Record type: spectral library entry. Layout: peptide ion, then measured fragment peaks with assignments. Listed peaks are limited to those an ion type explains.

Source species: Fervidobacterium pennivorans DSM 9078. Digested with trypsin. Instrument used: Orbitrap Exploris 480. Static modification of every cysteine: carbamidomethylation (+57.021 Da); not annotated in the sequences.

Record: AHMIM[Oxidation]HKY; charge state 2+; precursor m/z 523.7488
136.08 100 Y immonium
181.11 308 a2
209.10 999 b2
310.18 162 y2
340.14 215 b3
413.19 40 internal M[Oxidation]HK
433.21 61 b7²⁺
447.23 118 y3
453.23 44 b4
456.23 67 y7-CH4SO²⁺
488.23 96 y7²⁺
491.75 70 parent-CH4SO²⁺
526.28 45 internal IM[Oxidation]HK
529.23 57 internal HMIM[Oxidation]
594.27 43 y4
643.36 52 y5-CH4SO
707.36 59 y5
774.39 189 y6-CH4SO
838.40 161 y6
Reliability: confident

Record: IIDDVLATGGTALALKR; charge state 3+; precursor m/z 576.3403
175.12 255 y1
199.18 999 a2
227.17 256 b2
328.19 67 internal DVL
330.13 508 internal DDV
344.14 148 internal IDD
443.21 203 internal IDDV
443.78 79 y9²⁺
457.23 94 b4
487.33 108 y4
494.30 166 y10²⁺
520.81 83 y11-H2O²⁺
529.82 95 y11²⁺
586.36 145 y12²⁺
600.42 117 y5
671.46 96 y6
750.93 110 y15²⁺
772.51 89 y7
829.52 134 y8
886.54 569 y9
987.59 541 y10
1058.63 452 y11
1171.71 142 y12
Reliability: confident